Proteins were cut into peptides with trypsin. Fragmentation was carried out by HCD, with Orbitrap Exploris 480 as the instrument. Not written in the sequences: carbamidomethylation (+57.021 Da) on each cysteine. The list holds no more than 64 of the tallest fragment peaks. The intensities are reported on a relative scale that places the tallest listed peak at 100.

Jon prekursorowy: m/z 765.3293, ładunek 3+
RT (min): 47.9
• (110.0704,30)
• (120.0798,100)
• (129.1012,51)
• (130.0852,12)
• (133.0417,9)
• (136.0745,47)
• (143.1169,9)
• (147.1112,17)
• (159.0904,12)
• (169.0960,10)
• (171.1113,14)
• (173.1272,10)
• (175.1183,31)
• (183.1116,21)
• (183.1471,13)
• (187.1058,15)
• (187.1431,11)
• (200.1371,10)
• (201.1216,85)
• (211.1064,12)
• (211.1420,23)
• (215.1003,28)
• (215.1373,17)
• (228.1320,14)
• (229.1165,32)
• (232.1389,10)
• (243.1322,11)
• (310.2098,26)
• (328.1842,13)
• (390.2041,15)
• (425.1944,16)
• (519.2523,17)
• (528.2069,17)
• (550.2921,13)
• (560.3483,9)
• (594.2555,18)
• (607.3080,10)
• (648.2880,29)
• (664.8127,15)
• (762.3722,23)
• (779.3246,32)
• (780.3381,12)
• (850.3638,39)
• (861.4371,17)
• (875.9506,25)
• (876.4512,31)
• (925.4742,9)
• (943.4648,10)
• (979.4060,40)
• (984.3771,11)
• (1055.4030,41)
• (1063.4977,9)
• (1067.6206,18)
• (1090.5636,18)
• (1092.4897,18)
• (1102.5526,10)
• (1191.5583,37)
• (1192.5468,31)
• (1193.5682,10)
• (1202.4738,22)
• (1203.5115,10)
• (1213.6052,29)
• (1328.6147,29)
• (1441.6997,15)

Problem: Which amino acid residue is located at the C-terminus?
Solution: Arginine, symbol R.

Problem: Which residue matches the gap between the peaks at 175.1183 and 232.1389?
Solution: The spacing of 57.0206 matches glycine (G), whose residue mass is 57.0215.

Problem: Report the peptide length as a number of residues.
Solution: The peptide is 21 residues long.

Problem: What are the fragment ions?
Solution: 175.1183: y1, 232.1389: y2, 390.2041: y4, 519.2523: y5, 648.2880: y6, 779.3246: y7, 850.3638: y8, 979.4060: y9, 1092.4897: y10, 594.2555: b6, 984.3771: b9, 1055.4030: b10, 528.2069: b10++, 1202.4738: b11, 110.0704: imm H, 120.0798: imm F, 133.0417: imm C(cam)

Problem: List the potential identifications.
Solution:
1. NDGHAVTCEAFLEAMEEASGR (confident, 99%)
Probable co-eluting peptide: EVVDVPLVLHGASDVPDEFVR, 3+, precursor 764.74. Ions: 229.1165: b2, 328.1842: b3, 550.2921: y4, 762.3722: y6, 861.4371: y7, 1063.4977: y9, 1191.5583: y11, 1328.6147: y12, 1441.6997: y13